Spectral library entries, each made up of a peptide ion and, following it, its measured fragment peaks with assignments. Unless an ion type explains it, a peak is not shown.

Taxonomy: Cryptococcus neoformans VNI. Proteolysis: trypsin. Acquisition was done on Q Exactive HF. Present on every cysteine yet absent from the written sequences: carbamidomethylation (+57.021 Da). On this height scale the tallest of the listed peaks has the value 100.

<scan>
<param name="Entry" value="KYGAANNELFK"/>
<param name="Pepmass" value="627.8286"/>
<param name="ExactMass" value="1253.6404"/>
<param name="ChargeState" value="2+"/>
<mz_array>84.082 86.097 101.108 120.081 129.103 130.087 136.076 147.113 275.139 276.171 292.166 294.182 407.266 420.225 619.314</mz_array>
<intensity_array>41 8 7 10 100 4 13 17 3 5 11 17 5 3 8</intensity_array>
<label>"imm. K-NH3" "imm. L/I" "a1" "imm. F" "y1-H2O" "y1-NH3" "imm. Y" "y1" "b2-NH3" "y2-H2O" "b2" "y2" "y3" "b4" "precursor-NH3²⁺"</label>
</scan>
How sure: confident

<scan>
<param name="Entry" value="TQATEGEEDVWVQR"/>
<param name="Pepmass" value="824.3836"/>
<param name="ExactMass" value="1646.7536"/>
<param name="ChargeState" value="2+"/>
<mz_array>74.061 101.071 175.119 202.118 212.103 230.113 283.140 284.125 301.150 303.176 384.187 402.198 402.244 513.229 531.242 588.323 687.394</mz_array>
<intensity_array>11 5 19 4 6 100 4 8 45 28 8 17 23 10 8 38 6</intensity_array>
<label>"a1" "imm. Q" "y1" "a2" "b2-H2O" "b2" "b3-H2O" "b3-NH3" "b3" "y2" "b4-H2O" "b4" "y3" "b5-H2O" "b5" "y4" "y5"</label>
</scan>
How sure: confident

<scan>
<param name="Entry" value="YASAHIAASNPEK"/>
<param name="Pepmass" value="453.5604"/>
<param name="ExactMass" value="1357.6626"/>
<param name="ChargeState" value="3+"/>
<mz_array>70.066 86.097 110.072 129.102 130.086 136.076 147.113 207.113 235.107 296.135 367.172 373.208 409.218 483.754 530.235 562.791 598.307 645.319 716.357 829.444</mz_array>
<intensity_array>7 15 9 13 4 100 10 37 11 12 9 8 4 4 4 7 10 5 12 5</intensity_array>
<label>"imm. P" "imm. L/I" "imm. H" "y1-H2O" "y1-NH3" "imm. Y" "y1" "a2" "b2" "internal SAH" "internal ASAH" "y3" "internal SAHI" "y9²⁺" "b5" "y11²⁺" "y12²⁺" "y6" "y7" "y8"</label>
</scan>
How sure: confident